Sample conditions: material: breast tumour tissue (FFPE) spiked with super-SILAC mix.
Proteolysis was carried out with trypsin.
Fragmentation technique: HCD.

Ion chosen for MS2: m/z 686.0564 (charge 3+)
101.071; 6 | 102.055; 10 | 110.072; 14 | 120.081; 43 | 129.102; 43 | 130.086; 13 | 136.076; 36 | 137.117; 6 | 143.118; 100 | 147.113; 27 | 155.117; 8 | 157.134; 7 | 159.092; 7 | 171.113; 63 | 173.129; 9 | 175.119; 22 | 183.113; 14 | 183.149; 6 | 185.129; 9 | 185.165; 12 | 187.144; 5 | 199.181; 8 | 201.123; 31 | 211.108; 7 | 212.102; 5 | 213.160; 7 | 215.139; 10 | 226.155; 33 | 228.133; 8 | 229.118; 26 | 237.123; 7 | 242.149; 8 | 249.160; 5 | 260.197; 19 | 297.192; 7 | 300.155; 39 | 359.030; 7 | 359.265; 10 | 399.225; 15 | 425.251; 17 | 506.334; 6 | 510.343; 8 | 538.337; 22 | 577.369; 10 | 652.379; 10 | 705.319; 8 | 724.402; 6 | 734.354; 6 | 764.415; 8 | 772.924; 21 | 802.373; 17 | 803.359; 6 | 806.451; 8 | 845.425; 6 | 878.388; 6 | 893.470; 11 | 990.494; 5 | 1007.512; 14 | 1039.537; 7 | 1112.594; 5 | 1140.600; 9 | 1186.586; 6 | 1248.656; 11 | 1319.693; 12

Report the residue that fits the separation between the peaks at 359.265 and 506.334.
Subtraction gives 147.069, which matches the residue mass of phenylalanine (F) (147.068).

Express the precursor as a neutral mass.
The value is 2055.147 Da, the product of (m/z − 1.00728) and 3.

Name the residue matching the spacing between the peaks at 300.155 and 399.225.
The two peaks differ by 99.070; this matches valine (V), residue mass 99.068.

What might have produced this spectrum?
AVEVLPKAGALNSNDAFVLK
Estimated probability: 0.99
Lower-ranked matches: none

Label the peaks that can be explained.
| m/z | ion |
|---|---|
| 102.055 | immonium E |
| 120.081 | immonium F |
| 129.102 | y1-18 |
| 130.086 | y1-17 |
| 143.118 | a2 |
| 147.113 | y1 |
| 157.134 | int. AL-28 |
| 171.113 | b2 |
| 185.129 | int. AL |
| 185.165 | int. VL-28 |
| 201.123 | int. VE-28 |
| 211.108 | int. VE-18 |
| 213.160 | int. VL |
| 226.155 | int. PK |
| 228.133 | int. LN |
| 229.118 | int. VE |
| 242.149 | int. GAL |
| 260.197 | y2 |
| 297.192 | int. PKA |
| 300.155 | b3 |
| 359.265 | y3 |
| 399.225 | b4 |
| 425.251 | int. PKAGA |
| 506.334 | y4 |
| 538.337 | int. PKAGAL |
| 577.369 | y5 |
| 724.402 | y14^2 |
| 764.415 | y15-17^2 |
| 772.924 | y15^2 |
| 893.470 | y8 |
| 990.494 | y9-17 |
| 1007.512 | y9 |
| 1248.656 | y12 |
| 1319.693 | y13 |

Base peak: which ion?
You are looking at a2 at m/z 143.118, which corresponds to the first 2 residues (AV), charge 1+, minus CO.